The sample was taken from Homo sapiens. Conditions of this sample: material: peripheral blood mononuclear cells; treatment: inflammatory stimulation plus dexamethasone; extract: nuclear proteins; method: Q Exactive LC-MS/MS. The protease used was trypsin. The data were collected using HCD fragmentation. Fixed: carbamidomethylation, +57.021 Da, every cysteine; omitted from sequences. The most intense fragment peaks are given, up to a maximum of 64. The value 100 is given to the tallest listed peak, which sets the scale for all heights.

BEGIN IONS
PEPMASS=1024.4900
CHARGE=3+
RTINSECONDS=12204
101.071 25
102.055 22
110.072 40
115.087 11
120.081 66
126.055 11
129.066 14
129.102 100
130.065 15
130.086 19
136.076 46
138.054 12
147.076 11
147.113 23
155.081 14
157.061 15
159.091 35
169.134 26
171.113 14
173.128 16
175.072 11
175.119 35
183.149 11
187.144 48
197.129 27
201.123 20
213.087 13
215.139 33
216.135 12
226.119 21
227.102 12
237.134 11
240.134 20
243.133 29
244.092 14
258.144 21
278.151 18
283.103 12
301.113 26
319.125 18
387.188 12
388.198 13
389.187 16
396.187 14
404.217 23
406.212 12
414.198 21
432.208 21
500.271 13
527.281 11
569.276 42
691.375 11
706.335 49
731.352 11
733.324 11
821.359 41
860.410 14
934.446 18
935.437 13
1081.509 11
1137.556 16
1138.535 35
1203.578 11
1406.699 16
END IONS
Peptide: SSSGLLEWESKSDALETLGFLN[Deamidated]HYQMK, 99%
Modified residues: deamidation on N22; Chemical formula: C136H207N33O46S; Error: -3.6 ppm; Explained intensity: 73%; Bonds covered: 13 of 26; From protein: Heterogeneous nuclear ribonucleoprotein L (HNRNPL, P14866); Precursor neutral mass: 3070.448 Da; Order not shown by the fragments: S3-G4, L6-W8, E9-L18
Ion assignments: {"y1": 147.113, "y2": 278.151, "y3": 406.212, "y4": 569.276, "y5": 706.335, "y6": 821.359, "y7": 934.446, "y8": 1081.509, "y9": 1138.535, "b2": 175.072, "b4": 319.125, "b5": 432.208, "b8": 860.410, "y1-18": 129.102, "y1-17": 130.086, "y3-17": 389.187, "b2-18": 157.061, "b3-18": 244.092, "b4-18": 301.113, "b5-18": 414.198, "b6-18": 527.281, "a2": 147.076, "a5": 404.217, "internal GL": 171.113, "internal TL-28": 187.144, "internal TL-18": 197.129, "internal TL": 215.139, "internal SK": 216.135, "internal SGL-18": 240.134, "internal LE": 243.133, "internal SGL": 258.144, "internal SDAL": 387.188, "imm Q": 101.071, "imm E": 102.055, "imm H": 110.072, "imm F": 120.081, "imm Y": 136.076, "imm W": 159.091}